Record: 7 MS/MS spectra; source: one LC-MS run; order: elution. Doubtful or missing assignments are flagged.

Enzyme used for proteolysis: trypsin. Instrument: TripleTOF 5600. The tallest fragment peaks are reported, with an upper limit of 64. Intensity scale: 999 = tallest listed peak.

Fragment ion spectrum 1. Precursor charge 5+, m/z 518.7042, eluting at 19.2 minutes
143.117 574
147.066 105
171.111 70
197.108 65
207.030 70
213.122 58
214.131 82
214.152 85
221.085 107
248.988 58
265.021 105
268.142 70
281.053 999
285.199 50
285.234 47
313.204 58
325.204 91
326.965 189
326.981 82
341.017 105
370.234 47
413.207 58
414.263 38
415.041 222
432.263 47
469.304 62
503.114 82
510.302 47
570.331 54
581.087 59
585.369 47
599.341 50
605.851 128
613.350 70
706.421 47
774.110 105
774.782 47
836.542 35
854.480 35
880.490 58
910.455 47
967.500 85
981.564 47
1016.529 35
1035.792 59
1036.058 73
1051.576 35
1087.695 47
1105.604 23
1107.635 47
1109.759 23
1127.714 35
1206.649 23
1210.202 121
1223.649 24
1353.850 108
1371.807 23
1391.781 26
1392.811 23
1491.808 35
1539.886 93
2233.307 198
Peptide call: unassigned

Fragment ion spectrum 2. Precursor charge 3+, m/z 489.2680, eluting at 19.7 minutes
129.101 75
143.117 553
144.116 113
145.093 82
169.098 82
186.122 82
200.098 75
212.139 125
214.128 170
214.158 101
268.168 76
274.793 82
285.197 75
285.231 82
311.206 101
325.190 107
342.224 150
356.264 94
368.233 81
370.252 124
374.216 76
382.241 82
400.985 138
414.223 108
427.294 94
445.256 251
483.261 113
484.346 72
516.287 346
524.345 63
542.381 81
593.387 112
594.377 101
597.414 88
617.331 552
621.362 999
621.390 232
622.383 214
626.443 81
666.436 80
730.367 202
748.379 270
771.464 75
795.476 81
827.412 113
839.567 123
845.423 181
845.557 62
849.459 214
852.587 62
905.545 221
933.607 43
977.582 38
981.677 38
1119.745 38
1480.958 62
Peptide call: KGPVAPAPMTAAQAR
Reliability: 0.99
Lower-ranked matches: none close
Chemical formula: C63H108N20O18S
Backbone bonds with an ion: 8 of 14
Protein match: Uncharacterized protein Rv2206 (Rv2206, P9WLI5)
Labelled peaks:
* 169.098 = b2-NH3
* 186.122 = b2
* 374.216 = y3
* 382.241 = b4
* 445.256 = y4
* 483.261 = precursor-H2O^3+
* 516.287 = y5
* 617.331 = y6
* 621.362 = b7
* 730.367 = y7-H2O
* 748.379 = y7
* 827.412 = y8-H2O
* 845.423 = y8
* 849.459 = b9

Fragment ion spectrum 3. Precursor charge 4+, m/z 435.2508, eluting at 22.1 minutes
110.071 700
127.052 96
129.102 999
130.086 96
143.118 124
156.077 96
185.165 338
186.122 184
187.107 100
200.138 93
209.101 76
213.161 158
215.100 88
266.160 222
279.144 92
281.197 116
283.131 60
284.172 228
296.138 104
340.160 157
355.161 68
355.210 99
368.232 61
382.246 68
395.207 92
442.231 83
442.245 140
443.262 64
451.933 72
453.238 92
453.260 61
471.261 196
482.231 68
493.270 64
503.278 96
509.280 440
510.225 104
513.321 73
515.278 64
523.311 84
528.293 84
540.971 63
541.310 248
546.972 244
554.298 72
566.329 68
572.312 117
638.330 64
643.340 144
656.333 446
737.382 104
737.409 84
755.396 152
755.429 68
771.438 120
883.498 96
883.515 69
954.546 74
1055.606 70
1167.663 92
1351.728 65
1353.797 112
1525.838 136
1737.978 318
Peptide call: VLGDGKLTAKVDVSAHK
Reliability: 0.99
Lower-ranked matches: none close
Chemical formula: C76H132N22O24
Backbone bonds with an ion: 13 of 16
Protein match: Large ribosomal subunit protein uL15 (rplO, P9WHD7)
Labelled peaks:
* 110.071 = immonium H
* 129.102 = y1-H2O
* 130.086 = y1-NH3
* 185.165 = a2
* 186.122 = GK internal
* 187.107 = VS internal
* 200.138 = AK internal
* 209.101 = AH internal
* 213.161 = b2
* 266.160 = y2-H2O
* 284.172 = y2
* 296.138 = SAH internal
* 355.210 = y3
* 395.207 = VSAH internal
* 442.231 = b5
* 442.245 = y4
* 451.933 = y13^3+
* 509.280 = y15^3+
* 528.293 = y10^2+
* 541.310 = y5
* 546.972 = y16^3+
* 638.330 = y6-H2O
* 656.333 = y6
* 737.382 = y7-H2O
* 755.396 = y7
* 883.498 = y8
* 954.546 = y9
* 1353.797 = y13
* 1525.838 = y15
* 1737.978 = precursor

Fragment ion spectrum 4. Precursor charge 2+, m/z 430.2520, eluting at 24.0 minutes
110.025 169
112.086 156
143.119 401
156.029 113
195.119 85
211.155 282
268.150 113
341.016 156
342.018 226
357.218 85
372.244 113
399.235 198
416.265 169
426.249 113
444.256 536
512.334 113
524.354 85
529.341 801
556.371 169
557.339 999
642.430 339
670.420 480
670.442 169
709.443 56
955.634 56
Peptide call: RVTSLLNG
Reliability: 0.65
Lower-ranked matches: another sequence or form (0.35)
Labelled peaks:
* 112.086 = immonium R-NH3
* 357.218 = b3
* 426.249 = b4-H2O
* 444.256 = b4
* 557.339 = b5
* 642.430 = a6
* 670.420 = b6

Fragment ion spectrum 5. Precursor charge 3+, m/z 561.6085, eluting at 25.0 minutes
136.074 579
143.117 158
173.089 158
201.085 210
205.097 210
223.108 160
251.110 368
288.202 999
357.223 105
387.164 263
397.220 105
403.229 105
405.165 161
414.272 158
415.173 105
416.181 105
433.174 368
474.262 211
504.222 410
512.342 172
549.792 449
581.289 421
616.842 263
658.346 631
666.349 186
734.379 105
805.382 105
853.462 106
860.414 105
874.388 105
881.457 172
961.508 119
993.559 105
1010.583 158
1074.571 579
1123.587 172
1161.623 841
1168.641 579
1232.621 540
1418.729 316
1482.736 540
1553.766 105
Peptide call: EASYASLRM(ox)PSGEIR
Reliability: 0.85
Lower-ranked matches: another sequence or form (0.15)
Chemical formula: C70H115N21O25S
Backbone bonds with an ion: 9 of 14
Protein match: Large ribosomal subunit protein uL2 (rplB, P9WHA5)
Labelled peaks:
* 136.074 = immonium Y
* 173.089 = a2
* 201.085 = b2
* 288.202 = y2
* 357.223 = SLR internal
* 433.174 = b4-H2O
* 474.262 = y4
* 504.222 = b9-H2O^2+
* 658.346 = y6
* 805.382 = y7
* 860.414 = b8-H2O
* 1074.571 = y9
* 1161.623 = y10
* 1168.641 = y11-CH4SO
* 1232.621 = y11
* 1418.729 = y13-CH4SO
* 1482.736 = y13
* 1553.766 = y14

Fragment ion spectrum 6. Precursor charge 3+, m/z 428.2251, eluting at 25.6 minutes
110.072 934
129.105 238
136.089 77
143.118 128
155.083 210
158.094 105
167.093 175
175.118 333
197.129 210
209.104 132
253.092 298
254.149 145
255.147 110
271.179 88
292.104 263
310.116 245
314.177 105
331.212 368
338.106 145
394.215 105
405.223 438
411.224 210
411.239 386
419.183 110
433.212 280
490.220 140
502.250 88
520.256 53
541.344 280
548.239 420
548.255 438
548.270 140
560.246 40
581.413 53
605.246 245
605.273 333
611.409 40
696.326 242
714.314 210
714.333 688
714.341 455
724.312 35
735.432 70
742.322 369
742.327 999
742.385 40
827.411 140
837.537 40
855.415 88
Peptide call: (pyro)-QLAHDGHLPGVR
Reliability: 0.60
Lower-ranked matches: another sequence or form (0.40)
Labelled peaks:
* 110.072 = immonium H
* 155.083 = PG internal
* 158.094 = y1-NH3
* 175.118 = y1
* 197.129 = a2
* 209.104 = AH internal
* 253.092 = HD internal
* 254.149 = PGV internal
* 271.179 = y5^2+
* 310.116 = HDG internal
* 314.177 = y3-NH3
* 331.212 = y3
* 405.223 = a4
* 411.239 = y4-NH3
* 433.212 = b4
* 520.256 = a5
* 541.344 = y5
* 548.239 = b5
* 605.273 = b6
* 714.333 = a7
* 724.312 = b7-H2O
* 735.432 = y7
* 742.327 = b7
* 855.415 = b8

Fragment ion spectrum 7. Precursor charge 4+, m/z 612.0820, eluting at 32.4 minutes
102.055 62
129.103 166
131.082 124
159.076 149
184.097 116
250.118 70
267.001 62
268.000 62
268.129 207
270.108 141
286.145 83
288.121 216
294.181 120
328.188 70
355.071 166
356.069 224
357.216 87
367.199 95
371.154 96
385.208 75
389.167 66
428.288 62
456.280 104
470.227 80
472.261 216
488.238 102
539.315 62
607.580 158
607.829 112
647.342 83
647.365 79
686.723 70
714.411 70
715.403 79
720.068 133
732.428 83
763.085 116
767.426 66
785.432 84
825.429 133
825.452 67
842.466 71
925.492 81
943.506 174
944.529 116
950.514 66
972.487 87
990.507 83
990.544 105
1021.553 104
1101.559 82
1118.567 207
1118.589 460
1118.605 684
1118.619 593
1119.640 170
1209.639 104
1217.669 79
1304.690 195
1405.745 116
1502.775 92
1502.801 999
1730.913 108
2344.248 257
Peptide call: TGETVKVK(succ)PTSVPAFRPGAQFK
Reliability: 0.98
Lower-ranked matches: none close
Chemical formula: C111H177N29O33
Backbone bonds with an ion: 15 of 21
Labelled peaks:
* 102.055 = immonium E
* 129.103 = y1-H2O
* 131.082 = a2
* 159.076 = b2
* 270.108 = b3-H2O
* 288.121 = b3
* 294.181 = y2
* 328.188 = VK(succ) internal
* 371.154 = b4-H2O
* 385.208 = PTSV internal
* 389.167 = b4
* 456.280 = KVK(succ) internal
* 470.227 = b5-H2O
* 472.261 = b8^2+
* 488.238 = b5
* 607.580 = precursor-H2O^4+
* 607.829 = precursor-NH3^4+
* 647.342 = y6
* 715.403 = b7
* 720.068 = y19^3+
* 763.085 = y20^3+
* 925.492 = b8-H2O
* 943.506 = b8
* 950.514 = y8
* 1021.553 = y9
* 1101.559 = y10-NH3
* 1118.605 = y10
* 1217.669 = y11
* 1304.690 = y12
* 1405.745 = y13
* 1502.801 = y14
* 1730.913 = y15
* 2344.248 = y21